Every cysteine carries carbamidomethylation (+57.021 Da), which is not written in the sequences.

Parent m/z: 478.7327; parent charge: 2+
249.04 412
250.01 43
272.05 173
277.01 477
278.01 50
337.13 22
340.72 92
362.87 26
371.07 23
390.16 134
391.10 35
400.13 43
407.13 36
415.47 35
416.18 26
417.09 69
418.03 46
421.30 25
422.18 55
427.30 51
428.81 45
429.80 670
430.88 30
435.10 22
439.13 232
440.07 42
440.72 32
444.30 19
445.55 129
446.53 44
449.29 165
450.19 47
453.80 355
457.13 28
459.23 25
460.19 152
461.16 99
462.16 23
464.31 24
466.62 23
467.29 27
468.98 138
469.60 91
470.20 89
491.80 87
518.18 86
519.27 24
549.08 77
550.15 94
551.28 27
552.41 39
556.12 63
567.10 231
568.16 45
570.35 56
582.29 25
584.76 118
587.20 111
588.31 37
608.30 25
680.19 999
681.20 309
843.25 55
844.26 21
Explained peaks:
249.04  a2
272.05  y2
277.01  b2
340.72  y5++
390.16  b3
391.10  b3 M+1
429.80  parent-H3PO4++
439.13  y3
440.07  y3 M+1
469.60  parent-H2O++
518.18  b4
519.27  b4 M+1
549.08  y4-H2O
550.15  y4-NH3
551.28  y4-NH3 M+1
567.10  y4
568.16  y4 M+1
582.29  y5-H3PO4
587.20  b5-H3PO4
588.31  b5-H3PO4 M+1
680.19  y5
681.20  y5 M+1
843.25  y6
844.26  y6 M+1
Potential peptides:
1. LYLQS(ph)PR (prob. 0.98)
Chemical formula: C40H66N11O14P
Theoretical neutral mass: 955.4528 Da
Backbone bonds with an ion: 5 of 6
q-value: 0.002
Protein: Plakophilin-4 (Pkp4, Q68FH0)
Precursor neutral mass: 955.451 Da
Stretches of unproven order: P6-R7

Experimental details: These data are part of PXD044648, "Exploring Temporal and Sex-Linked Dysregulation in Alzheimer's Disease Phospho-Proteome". Sample from Mus musculus. Hippocampus lysed in 2% SDS with protease/phosphatase inhibitors, FASP digestion with LysC/trypsin, C18 desalting, TiO2 phosphopeptide enrichment; 300 ng injected, randomized; NanoAcquity UPLC with Orbitrap Elite LC-MS/MS. Sample conditions: material: hippocampus; time: 9 months of age; extract: TiO2-enriched phosphopeptides. The proteins were cleaved with trypsin. Instrument used: LTQ Orbitrap Elite. Fragmentation used: CID. Fragment tolerance: 0.5 m/z.